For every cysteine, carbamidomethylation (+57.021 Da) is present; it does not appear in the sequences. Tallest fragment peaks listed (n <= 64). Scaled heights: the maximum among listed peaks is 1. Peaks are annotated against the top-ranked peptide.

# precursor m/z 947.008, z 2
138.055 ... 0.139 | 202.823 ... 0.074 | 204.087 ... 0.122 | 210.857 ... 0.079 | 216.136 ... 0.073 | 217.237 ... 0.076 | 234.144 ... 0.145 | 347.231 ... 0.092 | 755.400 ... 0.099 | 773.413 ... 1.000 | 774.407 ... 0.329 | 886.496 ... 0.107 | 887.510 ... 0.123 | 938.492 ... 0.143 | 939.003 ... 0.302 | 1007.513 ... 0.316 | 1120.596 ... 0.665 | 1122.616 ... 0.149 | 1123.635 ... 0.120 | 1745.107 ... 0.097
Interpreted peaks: y2 234.14 | y3 347.23 | y7 773.41 | y8 886.50 | y10 1122.62 | b9 1007.51 | b10 1120.60 | y2-H2O 216.14 | y7-H2O 755.40 | p-NH3²⁺ 938.49
Candidate sequences:
- KVEEEGVHVIPNNTISK, probability 0.90
Mods: none | Chemical formula: C82H137N23O28 | Theoretical neutral mass: 1892.0003 Da | Share of listed intensity explained: 66% | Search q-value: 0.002 | Source protein: Uncharacterized protein (TRIADDRAFT_33763, B3SD55) | Residues: 249-265 | Precursor neutral mass: 1892.001 Da

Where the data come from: organism=Trichoplax sp. H2. Conditions of this sample: material: whole animals. Proteins were subjected to digestion with trypsin. Instrument used: Q Exactive. Fragmentation used: HCD.